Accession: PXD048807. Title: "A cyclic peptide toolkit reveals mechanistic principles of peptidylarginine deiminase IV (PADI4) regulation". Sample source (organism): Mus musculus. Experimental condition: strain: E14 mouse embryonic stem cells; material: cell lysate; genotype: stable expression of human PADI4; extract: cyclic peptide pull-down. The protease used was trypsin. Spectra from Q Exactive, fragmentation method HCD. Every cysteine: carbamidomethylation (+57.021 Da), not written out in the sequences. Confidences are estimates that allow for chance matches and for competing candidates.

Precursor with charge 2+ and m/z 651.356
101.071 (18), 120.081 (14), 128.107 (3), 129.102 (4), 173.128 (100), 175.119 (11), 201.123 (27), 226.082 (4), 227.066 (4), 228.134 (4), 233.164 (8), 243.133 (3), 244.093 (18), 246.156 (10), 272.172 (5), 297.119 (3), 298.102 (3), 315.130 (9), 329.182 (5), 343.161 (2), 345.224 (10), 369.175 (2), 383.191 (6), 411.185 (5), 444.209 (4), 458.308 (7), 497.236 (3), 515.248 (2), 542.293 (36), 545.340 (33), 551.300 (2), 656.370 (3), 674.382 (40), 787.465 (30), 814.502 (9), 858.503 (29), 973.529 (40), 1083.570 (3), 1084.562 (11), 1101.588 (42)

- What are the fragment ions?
  175.119  y1 +R
246.156  y2 +A
345.224  y3 +V
458.308  y4 +L
545.340  y5 +S
674.382  y6 +E
787.465  y7 +L
858.503  y8 +A
973.529  y9 +D
1101.588  y10 +Q
551.300  y10^2
201.123  b2 +TV
329.182  b3 +Q
444.209  b4 +D
515.248  b5 +A
656.370  y6-H2O
1083.570  y10-H2O
1084.562  y10-NH3
542.293  y10-H2O^2
497.236  b5-H2O
173.128  a2
228.134  int. VQ
243.133  int. LE
244.093  int. QD
315.130  int. QDA
343.161  int. VQD
101.071  imm. Q

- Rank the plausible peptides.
  TVQDALESLVAR (secure)